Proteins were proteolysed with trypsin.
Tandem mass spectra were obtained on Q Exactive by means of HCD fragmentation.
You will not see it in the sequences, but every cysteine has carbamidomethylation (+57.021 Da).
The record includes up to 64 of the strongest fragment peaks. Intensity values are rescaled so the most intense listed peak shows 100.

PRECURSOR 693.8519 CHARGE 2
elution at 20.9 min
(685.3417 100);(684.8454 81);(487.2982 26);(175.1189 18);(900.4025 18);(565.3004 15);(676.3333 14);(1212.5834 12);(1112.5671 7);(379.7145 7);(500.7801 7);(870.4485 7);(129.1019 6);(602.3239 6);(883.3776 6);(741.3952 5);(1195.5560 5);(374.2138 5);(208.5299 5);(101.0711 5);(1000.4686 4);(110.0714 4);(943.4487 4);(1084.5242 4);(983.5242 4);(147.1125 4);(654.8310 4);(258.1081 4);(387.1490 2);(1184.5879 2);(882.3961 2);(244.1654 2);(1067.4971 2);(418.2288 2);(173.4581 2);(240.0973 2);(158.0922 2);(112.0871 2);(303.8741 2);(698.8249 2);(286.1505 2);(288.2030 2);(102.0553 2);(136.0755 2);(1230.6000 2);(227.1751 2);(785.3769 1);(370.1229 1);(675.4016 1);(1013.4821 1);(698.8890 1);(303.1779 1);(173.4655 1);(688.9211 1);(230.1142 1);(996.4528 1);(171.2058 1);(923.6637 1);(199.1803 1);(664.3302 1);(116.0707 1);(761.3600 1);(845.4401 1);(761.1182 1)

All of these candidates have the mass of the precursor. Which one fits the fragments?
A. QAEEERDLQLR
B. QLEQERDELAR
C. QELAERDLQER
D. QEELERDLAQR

D, namely QEELERDLAQR.

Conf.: 0.99
Fragment assignments: 101.07 is a1, 102.06 is imm. E, 112.09 is imm. R-NH3, 158.09 is y1-NH3, 175.12 is y1, 230.11 is a2, 240.10 is b2-H2O, 258.11 is b2, 286.15 is y2-NH3, 303.18 is y2, 370.12 is b3-NH3, 374.21 is y3, 379.71 is y6++, 387.15 is b3, 487.30 is y4, 500.78 is y8++, 565.30 is y9++, 602.32 is y5, 684.85 is prec-H2O++, 685.34 is prec-NH3++, 741.40 is y6-NH3, 785.38 is b6, 870.45 is y7-NH3, 882.40 is b7-H2O, 883.38 is b7-NH3, 900.40 is b7, 983.52 is y8-NH3, 996.45 is b8-NH3, 1013.48 is b8, 1067.50 is b9-NH3, 1084.52 is b9, 1112.57 is y9-NH3, 1184.59 is a10, 1195.56 is b10-NH3, 1212.58 is b10